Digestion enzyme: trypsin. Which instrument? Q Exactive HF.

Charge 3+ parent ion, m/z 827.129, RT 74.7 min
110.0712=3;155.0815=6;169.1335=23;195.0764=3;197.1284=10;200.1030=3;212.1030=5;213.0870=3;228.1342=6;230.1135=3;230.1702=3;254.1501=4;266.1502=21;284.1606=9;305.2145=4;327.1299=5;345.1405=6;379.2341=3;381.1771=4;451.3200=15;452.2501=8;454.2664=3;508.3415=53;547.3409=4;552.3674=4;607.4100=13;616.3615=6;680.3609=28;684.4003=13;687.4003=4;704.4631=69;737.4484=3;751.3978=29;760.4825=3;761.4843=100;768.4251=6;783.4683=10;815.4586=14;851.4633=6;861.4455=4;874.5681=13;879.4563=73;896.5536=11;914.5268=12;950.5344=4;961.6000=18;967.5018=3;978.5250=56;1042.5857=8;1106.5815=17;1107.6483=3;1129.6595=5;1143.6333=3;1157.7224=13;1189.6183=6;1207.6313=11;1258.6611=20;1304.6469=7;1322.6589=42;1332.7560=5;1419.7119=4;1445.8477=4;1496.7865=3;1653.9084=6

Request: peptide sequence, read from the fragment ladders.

Precursor: m/z 827.129; charge: 3+; neutral mass: 2478.365 Da.

y series from the C-terminal end, starting value H2O + H+ (19.018):
y1 451.3200: +432.3022 = K(+304.21)
y2 508.3415: +57.0215 = G
y3 607.4100: +99.0685 = V
y4 704.4631: +97.0531 = P
y5 761.4843: +57.0212 = G
y6 874.5681: +113.0838 = L/I
y7 961.6000: +87.0319 = S
y9 1157.7224: +196.1224 = perhaps P + V (order unknown)
Interval from the last y ion to the full peptide (MH+): 1321.65 = residues not identified by this step

b ladder, starting at 1.007 for a proton, read from the N-terminus:
b1 452.2501: +451.2428 = M(+15.99) with the terminal +304.21
b3 680.3609: +228.1108 = perhaps D + L/I, or E + V, or M + P (order unknown)
b4 751.3978: +71.0369 = A
b5 879.4563: +128.0585 = Q
b6 978.5250: +99.0687 = V
b7 1106.5815: +128.0565 = Q
b8 1207.6313: +101.0498 = T
b9 1322.6589: +115.0276 = D
b10 1419.7119: +97.0530 = P

From b 1419.7119, y 961.6000 and the neutral mass: 99.07 = V

Sequence with mass gaps: [TMTpro]-M[Oxidation][gap 228.1108]AQVQTDPVSLGPVGK[TMTpro]. Leu and Ile weigh the same, so both are written L.

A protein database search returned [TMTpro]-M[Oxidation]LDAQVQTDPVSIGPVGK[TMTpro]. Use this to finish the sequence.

Gap 228.1108 -> LD (228.111)
Calculated mass 2478.365 Da; observed 2478.365 Da.

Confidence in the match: very high, 99%
Matched peaks: int(GP) 155.0815, int(PV-28) 169.1335, int(PV) 197.1284, int(AQ) 200.1030, int(QT-18) 212.1030, int(DP) 213.0870, int(QV) 228.1342, int(QT) 230.1135, int(GPV) 254.1501, int(PVS-18) 266.1502, int(PVS) 284.1606, intact tag 305.2145, int(QTD-18) 327.1299, int(QTD) 345.1405, y1 451.3200, b1 452.2501, int(PVSIG) 454.2664, y2 508.3415, y3 607.4100, b3-64 616.3615, b3 680.3609, y11^2 687.4003, y4 704.4631, b4 751.3978, y5 761.4843, b5-64 815.4586, a5 851.4633, b5-18 861.4455, y6 874.5681, b5 879.4563, b6-64 914.5268, a6 950.5344, y7 961.6000, b6 978.5250, b7-64 1042.5857, b7 1106.5815, b8-64 1143.6333, y9 1157.7224, b8-18 1189.6183, b8 1207.6313, b9-64 1258.6611, b9-18 1304.6469, b9 1322.6589, b10 1419.7119